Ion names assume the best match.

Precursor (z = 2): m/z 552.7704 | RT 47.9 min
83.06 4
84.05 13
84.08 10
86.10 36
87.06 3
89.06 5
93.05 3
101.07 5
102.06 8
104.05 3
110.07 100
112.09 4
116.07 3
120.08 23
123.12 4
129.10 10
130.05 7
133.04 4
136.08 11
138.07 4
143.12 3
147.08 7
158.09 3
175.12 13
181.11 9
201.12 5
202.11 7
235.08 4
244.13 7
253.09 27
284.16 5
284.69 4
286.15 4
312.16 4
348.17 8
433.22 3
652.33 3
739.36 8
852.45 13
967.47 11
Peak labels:
y1+ 175.12
y5+ 652.33
y6+ 739.36
y7+ 852.45
y8+ 967.47
b2+ 253.09
y1-NH3+ 158.09
y2-NH3+ 286.15
y3-NH3+ 433.22
b2-H2O+ 235.08
b3-H2O+ 348.17
int LS 201.12
immonium Q-NH3 84.05
immonium L/I 86.10
immonium Q 101.07
immonium M 104.05
immonium H 110.07
immonium R-NH3 112.09
immonium F 120.08
Best match: HDLSAMFQR
Assignment confidence: very high, 99%
Calculated monoisotopic mass: 1103.5182 Da
Precursor mass error: +7.3 ppm
Backbone bonds with an ion: 5 of 8
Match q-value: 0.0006
From protein: 5-oxoprolinase (ATP-hydrolyzing) (MSMEI_3879, I7G417)
Protein positions: 251-259
Organism: Mycolicibacterium smegmatis
Neutral mass: 1103.526 Da

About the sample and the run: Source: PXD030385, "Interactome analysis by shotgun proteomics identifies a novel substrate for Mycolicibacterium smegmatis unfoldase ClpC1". The sample originates from Mycolicibacterium smegmatis MC2 155. Sample details: strain: MC2155; treatment: anti-FLAG co-immunoprecipitation. The protease here was trypsin. Analysis was carried out on Q Exactive.